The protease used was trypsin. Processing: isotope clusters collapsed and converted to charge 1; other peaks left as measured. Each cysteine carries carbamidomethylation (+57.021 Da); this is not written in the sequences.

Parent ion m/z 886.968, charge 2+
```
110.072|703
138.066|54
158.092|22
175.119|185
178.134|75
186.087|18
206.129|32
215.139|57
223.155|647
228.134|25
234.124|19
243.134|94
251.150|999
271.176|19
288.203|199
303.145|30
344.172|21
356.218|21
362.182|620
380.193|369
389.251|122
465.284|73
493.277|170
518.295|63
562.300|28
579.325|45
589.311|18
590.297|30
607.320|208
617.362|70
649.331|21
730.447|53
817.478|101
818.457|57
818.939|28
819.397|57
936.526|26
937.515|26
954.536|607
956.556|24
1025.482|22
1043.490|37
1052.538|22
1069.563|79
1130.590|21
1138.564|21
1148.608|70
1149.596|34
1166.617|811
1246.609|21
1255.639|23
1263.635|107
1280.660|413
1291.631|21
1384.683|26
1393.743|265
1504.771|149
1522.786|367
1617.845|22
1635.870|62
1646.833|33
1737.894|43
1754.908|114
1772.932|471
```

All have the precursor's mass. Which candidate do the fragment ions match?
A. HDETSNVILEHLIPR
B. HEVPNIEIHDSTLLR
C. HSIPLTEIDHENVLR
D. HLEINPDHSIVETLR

The peptide is HLEINPDHSIVETLR (D).

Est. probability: 99%
Peak annotations: {"110.072": "imm(H)", "158.092": "y1-NH3", "175.119": "y1", "215.139": "int(TL)", "223.155": "a2", "228.134": "int(IN)", "243.134": "int(LE)", "251.150": "b2", "271.176": "y2-NH3", "288.203": "y2", "356.218": "int(LEI)", "362.182": "b3-H2O", "380.193": "b3", "389.251": "y3", "465.284": "a4", "493.277": "b4", "518.295": "y4", "579.325": "a5", "589.311": "b5-H2O", "590.297": "b5-NH3", "607.320": "b5", "617.362": "y5", "649.331": "int(PDHSIV)", "730.447": "y6", "817.478": "y7", "819.397": "b7", "936.526": "y8-H2O", "937.515": "y8-NH3", "954.536": "y8", "1025.482": "b9-H2O", "1043.490": "b9", "1052.538": "y9-NH3", "1069.563": "y9", "1138.564": "b10-H2O", "1148.608": "y10-H2O", "1149.596": "y10-NH3", "1166.617": "y10", "1255.639": "b11", "1263.635": "y11-NH3", "1280.660": "y11", "1384.683": "b12", "1393.743": "y12", "1504.771": "y13-H2O", "1522.786": "y13", "1617.845": "y14-H2O", "1635.870": "y14", "1772.932": "precursor"}